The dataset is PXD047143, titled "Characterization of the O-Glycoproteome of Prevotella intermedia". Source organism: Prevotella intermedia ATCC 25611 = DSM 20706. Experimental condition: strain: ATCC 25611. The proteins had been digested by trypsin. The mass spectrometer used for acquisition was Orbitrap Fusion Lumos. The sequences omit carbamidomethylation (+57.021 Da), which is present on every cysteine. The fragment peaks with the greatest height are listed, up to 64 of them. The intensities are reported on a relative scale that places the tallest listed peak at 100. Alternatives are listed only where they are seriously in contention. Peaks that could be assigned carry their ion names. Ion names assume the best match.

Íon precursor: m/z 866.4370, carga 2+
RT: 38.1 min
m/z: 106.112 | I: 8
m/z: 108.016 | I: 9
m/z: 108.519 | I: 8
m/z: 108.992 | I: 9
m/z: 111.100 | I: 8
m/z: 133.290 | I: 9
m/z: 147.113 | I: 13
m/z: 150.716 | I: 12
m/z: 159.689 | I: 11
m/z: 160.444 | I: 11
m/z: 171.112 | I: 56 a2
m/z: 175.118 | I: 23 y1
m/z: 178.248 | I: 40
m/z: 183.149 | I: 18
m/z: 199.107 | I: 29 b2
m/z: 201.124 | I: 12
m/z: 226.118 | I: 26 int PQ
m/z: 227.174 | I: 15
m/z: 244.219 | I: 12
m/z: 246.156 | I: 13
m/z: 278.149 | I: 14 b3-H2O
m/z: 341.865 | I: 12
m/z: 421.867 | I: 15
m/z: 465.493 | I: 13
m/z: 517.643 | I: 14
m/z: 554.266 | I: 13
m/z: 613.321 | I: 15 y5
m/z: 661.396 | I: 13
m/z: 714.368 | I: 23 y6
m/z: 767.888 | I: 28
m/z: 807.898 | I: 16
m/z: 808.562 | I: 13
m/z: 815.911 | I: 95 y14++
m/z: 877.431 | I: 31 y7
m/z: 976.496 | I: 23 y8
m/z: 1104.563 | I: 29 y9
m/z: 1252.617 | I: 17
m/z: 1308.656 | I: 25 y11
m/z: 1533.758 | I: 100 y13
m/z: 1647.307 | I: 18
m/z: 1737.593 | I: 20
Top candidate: TPPQGFQVYTLGMHR, 99%
Modified residues: none
Chemical formula: C78H118N22O21S
Calculated monoisotopic mass: 1730.8563 Da
Measured neutral mass: 1730.859 Da
Residues the ladder does not order: P3-Q4, G5-F6, L11-H14